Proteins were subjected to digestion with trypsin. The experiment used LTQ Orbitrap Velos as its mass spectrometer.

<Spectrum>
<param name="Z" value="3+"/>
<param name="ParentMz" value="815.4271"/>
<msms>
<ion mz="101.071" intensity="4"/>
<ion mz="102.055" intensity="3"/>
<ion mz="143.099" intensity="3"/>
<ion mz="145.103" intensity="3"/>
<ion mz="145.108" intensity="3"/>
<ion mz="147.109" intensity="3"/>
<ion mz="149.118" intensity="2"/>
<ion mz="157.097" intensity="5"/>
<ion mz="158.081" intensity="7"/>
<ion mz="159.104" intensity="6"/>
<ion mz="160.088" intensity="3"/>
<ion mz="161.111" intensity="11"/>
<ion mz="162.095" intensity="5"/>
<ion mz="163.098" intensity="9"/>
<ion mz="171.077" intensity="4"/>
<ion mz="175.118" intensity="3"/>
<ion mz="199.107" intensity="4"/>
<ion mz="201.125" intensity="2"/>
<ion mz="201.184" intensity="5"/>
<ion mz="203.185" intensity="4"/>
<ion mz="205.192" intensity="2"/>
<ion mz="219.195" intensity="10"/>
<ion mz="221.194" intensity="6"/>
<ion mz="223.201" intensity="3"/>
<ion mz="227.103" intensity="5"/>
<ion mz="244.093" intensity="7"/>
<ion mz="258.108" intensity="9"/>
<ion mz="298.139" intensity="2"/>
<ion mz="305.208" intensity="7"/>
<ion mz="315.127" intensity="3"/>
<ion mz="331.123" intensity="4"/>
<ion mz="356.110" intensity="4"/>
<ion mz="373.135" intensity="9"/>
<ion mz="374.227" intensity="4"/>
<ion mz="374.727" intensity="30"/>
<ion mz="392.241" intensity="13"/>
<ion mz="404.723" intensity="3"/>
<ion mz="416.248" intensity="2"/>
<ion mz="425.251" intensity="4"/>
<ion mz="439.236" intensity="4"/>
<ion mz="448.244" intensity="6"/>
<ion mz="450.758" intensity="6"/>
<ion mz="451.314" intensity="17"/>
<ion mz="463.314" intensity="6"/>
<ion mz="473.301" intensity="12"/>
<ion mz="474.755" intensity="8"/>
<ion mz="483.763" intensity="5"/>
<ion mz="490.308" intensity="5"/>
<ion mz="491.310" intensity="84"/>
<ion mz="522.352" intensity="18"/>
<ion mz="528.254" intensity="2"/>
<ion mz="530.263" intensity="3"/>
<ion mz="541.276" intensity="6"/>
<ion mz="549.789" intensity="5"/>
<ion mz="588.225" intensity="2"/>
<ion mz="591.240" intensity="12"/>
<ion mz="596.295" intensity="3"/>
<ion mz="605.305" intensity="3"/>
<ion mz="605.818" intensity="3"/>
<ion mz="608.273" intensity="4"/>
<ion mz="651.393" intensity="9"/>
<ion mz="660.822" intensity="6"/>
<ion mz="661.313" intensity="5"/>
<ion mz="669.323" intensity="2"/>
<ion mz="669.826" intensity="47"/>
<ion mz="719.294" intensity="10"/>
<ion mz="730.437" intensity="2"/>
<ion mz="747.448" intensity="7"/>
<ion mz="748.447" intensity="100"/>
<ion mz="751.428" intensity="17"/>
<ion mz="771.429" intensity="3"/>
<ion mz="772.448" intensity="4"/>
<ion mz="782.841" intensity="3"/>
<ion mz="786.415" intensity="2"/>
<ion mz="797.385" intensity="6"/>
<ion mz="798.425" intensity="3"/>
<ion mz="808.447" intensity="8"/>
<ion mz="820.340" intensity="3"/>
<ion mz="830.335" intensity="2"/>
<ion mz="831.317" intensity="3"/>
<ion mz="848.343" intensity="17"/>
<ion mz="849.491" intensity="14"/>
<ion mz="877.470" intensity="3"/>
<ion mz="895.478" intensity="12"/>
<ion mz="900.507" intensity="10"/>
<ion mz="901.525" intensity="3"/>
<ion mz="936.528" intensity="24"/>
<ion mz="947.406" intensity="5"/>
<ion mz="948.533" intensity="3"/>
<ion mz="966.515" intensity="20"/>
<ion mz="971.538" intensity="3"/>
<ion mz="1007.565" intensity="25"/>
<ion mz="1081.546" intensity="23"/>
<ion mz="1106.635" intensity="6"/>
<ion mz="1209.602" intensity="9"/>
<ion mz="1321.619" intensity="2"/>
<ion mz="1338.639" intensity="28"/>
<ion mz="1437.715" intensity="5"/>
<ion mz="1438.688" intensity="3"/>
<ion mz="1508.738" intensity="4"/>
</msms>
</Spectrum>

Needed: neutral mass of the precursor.
2443.259 Da = 3 × (m/z − 1.00728).

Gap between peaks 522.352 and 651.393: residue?
The spacing comes out at 129.041. That corresponds to glutamate (E), residue mass 129.043.

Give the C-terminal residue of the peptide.
That is lysine (K).

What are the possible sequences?
[+304.2054]-SVPYGSADQEVASTPEAK[+304.2054]
Est. probability: 99%

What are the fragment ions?
748.447 (y4), 491.310 (b2), 374.727 (y4²⁺), 1338.639 (b10), 1007.565 (y7), 936.528 (y6), 1081.546 (b8), 966.515 (b7), 522.352 (y2), 451.314 (y1), 751.428 (b4), 849.491 (y5), 392.241 (b1), 895.478 (b6), 473.301 (b2-H2O), 591.240 (internal-PYGSAD), 1209.602 (b9), 258.108 (internal-QE), 651.393 (y3), 373.135 (internal-DQE), 808.447 (b5), 244.093 (internal-DQ), 463.314 (a2), 1106.635 (y8), 1437.715 (b11), 227.103 (internal-PE), 1508.738 (b12), 101.071 (imm Q), 425.251 (y5²⁺), 199.107 (internal-TP), 331.123 (internal-GSAD), 877.470 (b6-H2O), 102.055 (imm E), 315.127 (internal-ADQ), 298.139 (internal-PEA), 1321.619 (b10-NH3), 416.248 (y5-H2O²⁺), 730.437 (y4-H2O)